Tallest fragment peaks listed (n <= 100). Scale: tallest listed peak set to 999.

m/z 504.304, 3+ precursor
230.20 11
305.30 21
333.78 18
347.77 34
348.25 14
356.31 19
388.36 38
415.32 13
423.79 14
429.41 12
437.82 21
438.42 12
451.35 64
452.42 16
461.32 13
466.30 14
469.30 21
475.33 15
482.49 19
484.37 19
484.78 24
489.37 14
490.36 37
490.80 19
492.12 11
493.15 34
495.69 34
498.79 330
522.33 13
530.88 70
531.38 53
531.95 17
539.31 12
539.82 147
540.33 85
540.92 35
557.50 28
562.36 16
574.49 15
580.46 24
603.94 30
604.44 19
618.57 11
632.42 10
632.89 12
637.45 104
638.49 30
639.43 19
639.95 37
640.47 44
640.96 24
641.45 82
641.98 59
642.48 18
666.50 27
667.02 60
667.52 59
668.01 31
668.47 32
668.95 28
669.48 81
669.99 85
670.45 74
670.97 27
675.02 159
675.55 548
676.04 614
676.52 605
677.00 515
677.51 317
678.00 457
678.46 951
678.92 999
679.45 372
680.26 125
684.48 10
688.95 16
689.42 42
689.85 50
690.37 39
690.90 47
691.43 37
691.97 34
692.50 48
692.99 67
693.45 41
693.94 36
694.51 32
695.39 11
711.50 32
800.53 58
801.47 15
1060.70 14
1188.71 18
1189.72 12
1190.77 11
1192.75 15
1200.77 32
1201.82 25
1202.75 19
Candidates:
1. (tmtpro)-RLHYGEK(tmtpro) (90%)
Calculated monoisotopic mass: 1509.8913 Da; Bonds covered: 5 of 6
Labelled peaks: 437.82 b4^2 | 451.35 y1 | 452.42 y1 M+1 | 469.30 y5^2 | 530.88 b6^2 | 580.46 y2 | 637.45 y3 | 638.49 y3 M+1 | 711.50 b3 | 800.53 y4 | 801.47 y4 M+1

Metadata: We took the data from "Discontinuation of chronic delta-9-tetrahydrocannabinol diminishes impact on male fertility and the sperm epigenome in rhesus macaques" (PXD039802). The sample comes from Macaca mulatta. The sample: run type: fraction series; material: seminal fluid; mixed conditions: pre-THC, moderate THC, heavy THC and post-discontinuation samples plus pooled reference. The proteins had been digested by trypsin. Instrument used: Orbitrap Fusion. Fragment m/z values are accurate only to about 0.5.